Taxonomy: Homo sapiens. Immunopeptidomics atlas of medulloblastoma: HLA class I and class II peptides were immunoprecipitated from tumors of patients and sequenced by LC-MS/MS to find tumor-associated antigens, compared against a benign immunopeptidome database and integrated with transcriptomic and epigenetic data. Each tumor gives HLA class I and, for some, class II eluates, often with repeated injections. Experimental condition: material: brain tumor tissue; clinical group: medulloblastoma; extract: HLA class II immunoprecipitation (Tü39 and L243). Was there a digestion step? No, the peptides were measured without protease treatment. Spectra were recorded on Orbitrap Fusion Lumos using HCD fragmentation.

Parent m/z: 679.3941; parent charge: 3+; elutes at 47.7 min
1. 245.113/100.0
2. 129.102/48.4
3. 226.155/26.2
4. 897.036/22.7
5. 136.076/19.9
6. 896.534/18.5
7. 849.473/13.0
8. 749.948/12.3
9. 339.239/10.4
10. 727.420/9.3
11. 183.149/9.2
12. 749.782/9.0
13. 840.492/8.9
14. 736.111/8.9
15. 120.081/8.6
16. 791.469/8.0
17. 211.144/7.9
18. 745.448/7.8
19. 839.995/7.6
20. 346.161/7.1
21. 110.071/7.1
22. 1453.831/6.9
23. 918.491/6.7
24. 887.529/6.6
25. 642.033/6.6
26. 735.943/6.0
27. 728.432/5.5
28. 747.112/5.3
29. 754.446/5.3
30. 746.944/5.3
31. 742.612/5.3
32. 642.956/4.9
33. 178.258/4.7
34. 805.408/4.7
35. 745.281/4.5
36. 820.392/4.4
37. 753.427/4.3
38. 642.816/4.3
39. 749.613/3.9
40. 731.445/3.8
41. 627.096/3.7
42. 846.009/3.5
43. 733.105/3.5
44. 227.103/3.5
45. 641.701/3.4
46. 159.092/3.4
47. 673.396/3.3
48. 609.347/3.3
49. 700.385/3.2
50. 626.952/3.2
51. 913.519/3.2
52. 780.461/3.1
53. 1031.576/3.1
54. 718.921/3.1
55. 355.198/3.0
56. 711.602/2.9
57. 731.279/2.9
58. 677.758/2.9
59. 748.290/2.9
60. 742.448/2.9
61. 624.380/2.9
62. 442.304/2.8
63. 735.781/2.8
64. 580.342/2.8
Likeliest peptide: LPKPEKSLAKVEKELTPE (very likely)
Modifications: none
Elemental formula: C92H158N22O29
Calculated monoisotopic mass: 2035.1565 Da
Precursor error: +1.9 ppm
Matched intensity: 45%
Protein match: Antithrombin-III (SERPINC1, P01008)
Location: 317-334
Species: Homo sapiens
Neutral mass: 2035.160 Da
Assigned peaks:
- 183.149: a2
- 211.144: b2
- 227.103: y2-H2O
- 245.113: y2
- 339.239: b3
- 346.161: y3
- 355.198: internal KPE
- 580.342: internal PKPEK
- 609.347: y16³⁺
- 641.701: y17³⁺
- 642.033: y17³⁺ iso1
- 673.396: parent-H2O³⁺
- 727.420: y13-H2O²⁺
- 780.461: b7
- 846.009: b15²⁺
- 849.473: y15²⁺
- 887.529: b16-H2O²⁺
- 896.534: b16²⁺
- 897.036: b16²⁺ iso1
- 913.519: y16²⁺
- 1453.831: y13-H2O